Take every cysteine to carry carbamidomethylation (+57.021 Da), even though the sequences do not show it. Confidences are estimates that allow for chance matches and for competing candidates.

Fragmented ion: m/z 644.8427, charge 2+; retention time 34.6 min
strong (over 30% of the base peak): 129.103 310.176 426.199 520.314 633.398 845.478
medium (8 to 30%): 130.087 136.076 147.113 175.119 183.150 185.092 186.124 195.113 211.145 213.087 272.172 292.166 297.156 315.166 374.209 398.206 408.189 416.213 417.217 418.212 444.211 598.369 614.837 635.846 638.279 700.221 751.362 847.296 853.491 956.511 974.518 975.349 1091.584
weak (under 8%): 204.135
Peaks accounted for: 147.11 = y1 | 310.18 = y2 | 520.31 = y4 | 633.40 = y5 | 845.48 = y7 | 974.52 = y8 | 315.17 = b3 | 444.21 = b4 | 129.10 = y1-H2O | 130.09 = y1-NH3 | 292.17 = y2-H2O | 956.51 = y8-H2O | 297.16 = b3-H2O | 426.20 = b4-H2O | 638.28 = b6-H2O | 751.36 = b7-H2O | 416.21 = a4 | 183.15 = int(IP-CO) | 185.09 = int(PD-CO) | 186.12 = int(GK) | 211.15 = int(IP) | 213.09 = int(PD) | 374.21 = int(PLY) | 136.08 = immonium Y
Top hit: EGKEPDIPLYK, 0.99
Molecular formula: C59H93N13O19
Explained intensity: 72%
Source protein: Ribonuclease 3 (DROSHA, Q9NRR4)
Organism: Homo sapiens
Stretches of unproven order: E1-K3, P5-D6, P8-L9

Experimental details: The sample material stems from Homo sapiens. The data were collected using HCD fragmentation.